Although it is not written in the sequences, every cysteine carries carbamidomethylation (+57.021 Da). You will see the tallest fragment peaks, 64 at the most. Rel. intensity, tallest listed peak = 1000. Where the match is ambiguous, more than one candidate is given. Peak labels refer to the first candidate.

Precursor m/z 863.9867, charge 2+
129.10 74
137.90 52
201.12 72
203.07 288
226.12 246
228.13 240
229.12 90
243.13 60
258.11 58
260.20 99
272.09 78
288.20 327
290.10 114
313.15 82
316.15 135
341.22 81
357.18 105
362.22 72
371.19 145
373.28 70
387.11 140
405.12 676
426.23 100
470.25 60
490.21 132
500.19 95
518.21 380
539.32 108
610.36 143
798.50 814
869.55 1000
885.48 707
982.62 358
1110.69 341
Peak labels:
- 260.20: y2
- 373.28: y3
- 798.50: y7
- 869.55: y8
- 982.62: y9
- 1110.69: y10
- 203.07: b2
- 290.10: b3
- 405.12: b4
- 518.21: b5
- 129.10: y1-H2O
- 272.09: b3-H2O
- 387.11: b4-H2O
- 500.19: b5-H2O
- 490.21: a5
- 201.12: SL internal
- 226.12: PQ internal
- 228.13: VQ internal
- 229.12: DI internal
- 313.15: PQS internal
- 316.15: SDI internal
- 341.22: IVQ internal
- 426.23: PQSL internal
- 539.32: PQSLI internal
Candidate sequences: {"N(+0.98)SSDIVQIAPQSLILK": "confident, 98%"}
Mods: deamidation on N1
Precursor error: +4.4 ppm
Share of listed intensity explained: 77%
Cleavages seen: 10 of 15
Source protein: Integrin beta-6 (ITGB6, P18564)
Position in protein: 97-112
Protein's organism: Homo sapiens
Precursor neutral mass: 1725.959 Da

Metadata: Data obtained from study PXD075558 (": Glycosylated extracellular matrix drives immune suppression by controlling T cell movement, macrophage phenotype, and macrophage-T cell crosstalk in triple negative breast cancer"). The specimen is from Homo sapiens. Proteins were subjected to digestion with trypsin. For these measurements the instrument was Q Exactive.